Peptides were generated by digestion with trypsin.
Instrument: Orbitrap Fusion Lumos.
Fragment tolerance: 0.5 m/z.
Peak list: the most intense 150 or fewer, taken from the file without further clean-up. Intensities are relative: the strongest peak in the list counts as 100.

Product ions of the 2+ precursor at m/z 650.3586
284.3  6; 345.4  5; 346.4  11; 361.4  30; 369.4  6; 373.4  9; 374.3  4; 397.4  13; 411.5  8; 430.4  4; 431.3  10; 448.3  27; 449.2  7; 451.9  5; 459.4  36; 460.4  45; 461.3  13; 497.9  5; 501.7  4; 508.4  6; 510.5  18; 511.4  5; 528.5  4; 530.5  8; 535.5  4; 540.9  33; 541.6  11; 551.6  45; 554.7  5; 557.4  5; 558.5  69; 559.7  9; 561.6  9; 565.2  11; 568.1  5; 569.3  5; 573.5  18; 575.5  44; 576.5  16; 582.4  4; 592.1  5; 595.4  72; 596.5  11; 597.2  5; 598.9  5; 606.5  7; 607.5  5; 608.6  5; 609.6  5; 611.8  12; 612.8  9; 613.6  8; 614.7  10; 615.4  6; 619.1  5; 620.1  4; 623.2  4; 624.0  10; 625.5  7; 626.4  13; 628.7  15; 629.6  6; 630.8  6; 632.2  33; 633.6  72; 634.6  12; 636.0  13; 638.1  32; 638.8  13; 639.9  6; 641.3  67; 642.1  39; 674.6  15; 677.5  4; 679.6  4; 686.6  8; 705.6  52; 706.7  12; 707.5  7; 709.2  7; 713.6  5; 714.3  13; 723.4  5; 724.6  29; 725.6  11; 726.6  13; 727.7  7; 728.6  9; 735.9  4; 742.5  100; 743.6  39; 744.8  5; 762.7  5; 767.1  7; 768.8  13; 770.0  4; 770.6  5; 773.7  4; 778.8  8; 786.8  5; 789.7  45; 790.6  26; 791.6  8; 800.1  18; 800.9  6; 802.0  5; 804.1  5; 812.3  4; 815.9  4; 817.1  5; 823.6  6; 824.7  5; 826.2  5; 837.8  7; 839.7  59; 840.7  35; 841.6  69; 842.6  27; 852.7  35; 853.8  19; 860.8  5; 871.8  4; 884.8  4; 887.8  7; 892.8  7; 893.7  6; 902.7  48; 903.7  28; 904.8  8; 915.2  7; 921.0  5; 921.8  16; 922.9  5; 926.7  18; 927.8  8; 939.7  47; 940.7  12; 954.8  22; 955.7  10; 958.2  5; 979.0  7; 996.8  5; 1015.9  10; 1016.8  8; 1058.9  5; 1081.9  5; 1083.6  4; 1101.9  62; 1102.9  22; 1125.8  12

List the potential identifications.
VVFLVFFSGER
Assignment confidence: almost certain, 99%

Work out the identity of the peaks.
b3 at 346.4; y3 at 361.4; y4-H2O at 430.4; y4-NH3 at 431.3; y4 at 448.3; y4 iso1 at 449.2; b4 at 459.4; y9^2 at 551.6; b5 at 558.5; y5 at 595.4; y5 iso1 at 596.5; p-H2O^2 at 641.3; b6 at 705.6; b6 iso1 at 706.7; y6 at 742.5; y6 iso1 at 743.6; y7 at 841.6; y7 iso1 at 842.6; b7 at 852.7; b7 iso1 at 853.8; b8 at 939.7; b8 iso1 at 940.7; y8 at 954.8; y8 iso1 at 955.7; y9 at 1101.9; y9 iso1 at 1102.9; b10 at 1125.8

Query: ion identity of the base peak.
The identity of the m/z 742.5 peak is y6: the last 6 residues (FFSGER), charge 1+.

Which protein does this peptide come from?
V-type proton ATPase subunit a (SELMODRAFT_184043, D8SZB7), residues 229 to 239; the same sequence is also encoded elsewhere (other genes: 1).

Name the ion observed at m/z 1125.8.
The peak at m/z 1125.8 is b10: the first 10 residues (VVFLVFFSGE), charge 1+.

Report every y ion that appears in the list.
y3, y4, y5, y6, y7, y8 and y9.